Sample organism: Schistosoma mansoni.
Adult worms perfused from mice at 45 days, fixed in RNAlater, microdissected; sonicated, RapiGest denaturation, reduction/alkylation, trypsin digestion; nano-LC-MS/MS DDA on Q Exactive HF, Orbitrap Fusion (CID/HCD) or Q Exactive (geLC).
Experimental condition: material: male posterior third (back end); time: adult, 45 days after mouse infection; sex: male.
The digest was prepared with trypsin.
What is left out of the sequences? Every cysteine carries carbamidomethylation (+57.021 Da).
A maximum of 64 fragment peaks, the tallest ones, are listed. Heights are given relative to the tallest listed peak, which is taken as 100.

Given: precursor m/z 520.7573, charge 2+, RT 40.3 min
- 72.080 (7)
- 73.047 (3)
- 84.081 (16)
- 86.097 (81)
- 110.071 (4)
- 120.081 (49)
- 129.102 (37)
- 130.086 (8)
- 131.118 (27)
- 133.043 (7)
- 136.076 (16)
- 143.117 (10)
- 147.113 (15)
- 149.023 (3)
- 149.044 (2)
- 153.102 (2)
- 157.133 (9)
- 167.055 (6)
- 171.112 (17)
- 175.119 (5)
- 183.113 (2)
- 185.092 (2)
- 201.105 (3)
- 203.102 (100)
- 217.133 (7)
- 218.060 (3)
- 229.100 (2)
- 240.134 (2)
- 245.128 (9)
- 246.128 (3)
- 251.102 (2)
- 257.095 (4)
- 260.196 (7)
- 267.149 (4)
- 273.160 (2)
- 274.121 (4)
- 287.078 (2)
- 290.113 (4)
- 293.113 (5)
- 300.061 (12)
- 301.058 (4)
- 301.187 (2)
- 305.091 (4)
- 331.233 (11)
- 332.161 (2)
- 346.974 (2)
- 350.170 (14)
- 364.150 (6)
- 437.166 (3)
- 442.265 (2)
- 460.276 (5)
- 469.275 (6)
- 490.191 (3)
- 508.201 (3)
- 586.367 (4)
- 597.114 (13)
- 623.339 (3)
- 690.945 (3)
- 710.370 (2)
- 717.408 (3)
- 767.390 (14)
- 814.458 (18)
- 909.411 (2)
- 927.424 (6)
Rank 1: LCGSYEALK
Conf.: very high, 99%
Lower-ranked matches: nothing close
Molecular formula: C45H73N11O15S | Calculated mass: 1039.5008 Da | Error: -0.8 ppm | Share of listed intensity explained: 40% | Bond coverage: 8 of 8
Labelled peaks:
ion	m/z
K-NH3 immonium	84.081
L/I immonium	86.097
y(1)-H2O	129.102
y(1)-NH3	130.086
C(cam) immonium	133.043
Y immonium	136.076
y(1)	147.113
a(2)	246.128
y(2)	260.196
b(2)	274.121
CGS-H2O internal	287.078
CGS internal	305.091
y(3)	331.233
YEA internal	364.150
GSYE internal	437.166
y(4)-H2O	442.265
y(4)	460.276
y(5)	623.339
y(6)	710.370
y(7)	767.390
y(8)-H2O	909.411
y(8)	927.424